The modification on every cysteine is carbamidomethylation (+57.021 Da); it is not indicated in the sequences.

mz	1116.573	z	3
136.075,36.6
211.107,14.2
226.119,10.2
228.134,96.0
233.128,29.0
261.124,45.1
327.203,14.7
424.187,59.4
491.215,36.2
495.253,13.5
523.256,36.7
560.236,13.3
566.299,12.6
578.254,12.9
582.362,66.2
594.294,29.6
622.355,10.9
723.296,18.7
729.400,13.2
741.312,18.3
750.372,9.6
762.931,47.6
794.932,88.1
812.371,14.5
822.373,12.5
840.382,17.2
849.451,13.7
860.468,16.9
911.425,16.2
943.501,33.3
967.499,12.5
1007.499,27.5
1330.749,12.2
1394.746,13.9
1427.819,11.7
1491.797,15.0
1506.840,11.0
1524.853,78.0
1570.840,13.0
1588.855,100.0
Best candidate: INVPYYVAPTYESYVPPGGTVITHM(ox)PPQIK (fairly confident, 90%)
Mods: oxidation on M25 | Elemental formula: C157H235N35O44S | Theoretical neutral mass: 3346.6948 Da | Bond coverage: 9 of 29
Fragment matches:
immonium Y	136.075
b2-NH3	211.107
int. PQ	226.119
b2	228.134
int. PY-CO	233.128
int. PY	261.124
b3	327.203
int. PYY	424.187
int. PTYE	491.215
int. VPYY	523.256
y5	582.362
int. PYYVA	594.294
y6	729.400
int. PTYESY	741.312
y15-CH4SO(2+)	762.931
y15(2+)	794.932
b7	849.451
y8	967.499
y13-CH4SO	1330.749
y13	1394.746
y14	1491.797
y15-CH4SO	1524.853
y15-H2O	1570.840
y15	1588.855

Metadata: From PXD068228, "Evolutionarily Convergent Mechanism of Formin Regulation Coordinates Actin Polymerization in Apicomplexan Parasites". Organism of origin: Toxoplasma gondii ME49. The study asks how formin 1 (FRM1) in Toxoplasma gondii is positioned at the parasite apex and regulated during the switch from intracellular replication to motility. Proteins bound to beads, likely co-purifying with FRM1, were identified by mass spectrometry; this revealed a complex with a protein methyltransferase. Conditions of this sample: strain: ME49; extract: in-gel tryptic digest. For digestion, trypsin was used. Spectra from Orbitrap Eclipse.